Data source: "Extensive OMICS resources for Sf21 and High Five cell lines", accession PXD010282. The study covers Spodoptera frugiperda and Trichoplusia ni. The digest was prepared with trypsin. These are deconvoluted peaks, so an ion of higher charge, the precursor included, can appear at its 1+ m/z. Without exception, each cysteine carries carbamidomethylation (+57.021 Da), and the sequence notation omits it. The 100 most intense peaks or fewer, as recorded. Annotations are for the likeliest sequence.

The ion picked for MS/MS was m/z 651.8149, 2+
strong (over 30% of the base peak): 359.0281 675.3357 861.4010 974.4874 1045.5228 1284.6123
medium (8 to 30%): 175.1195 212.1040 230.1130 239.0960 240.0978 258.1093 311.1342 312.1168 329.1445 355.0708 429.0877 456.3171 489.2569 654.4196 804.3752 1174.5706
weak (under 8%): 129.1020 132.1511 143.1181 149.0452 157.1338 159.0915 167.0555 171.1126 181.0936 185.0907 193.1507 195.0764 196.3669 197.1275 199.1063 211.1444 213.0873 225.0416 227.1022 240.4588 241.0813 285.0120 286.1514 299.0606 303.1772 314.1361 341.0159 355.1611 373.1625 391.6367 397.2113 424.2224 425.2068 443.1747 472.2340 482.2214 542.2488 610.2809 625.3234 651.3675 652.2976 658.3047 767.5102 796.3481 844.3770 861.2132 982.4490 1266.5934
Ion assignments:
175.1195 y1
303.1772 y2
489.2569 y3
675.3357 y4
804.3752 y5
861.4010 y6
974.4874 y7
1045.5228 y8
1174.5706 y9
258.1093 b2
329.1445 b3
286.1514 y2-NH3
472.2340 y3-NH3
658.3047 y4-NH3
844.3770 y6-NH3
240.0978 b2-H2O
241.0813 b2-NH3
311.1342 b3-H2O
312.1168 b3-NH3
424.2224 b4-H2O
425.2068 b4-NH3
482.2214 b5-NH3
610.2809 b6-H2O
982.4490 b8-H2O
230.1130 a2
143.1181 internal-LG-CO
171.1126 internal-LG
159.0915 immonium W
Peptide call: QEALGEWWQR
Confidence in the match: 0.99
Elemental formula: C59H83N17O17
Theoretical neutral mass: 1301.6153 Da
Explained intensity: 58%
Bond coverage: 9 of 9
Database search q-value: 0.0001
Residues whose order the peaks leave open: none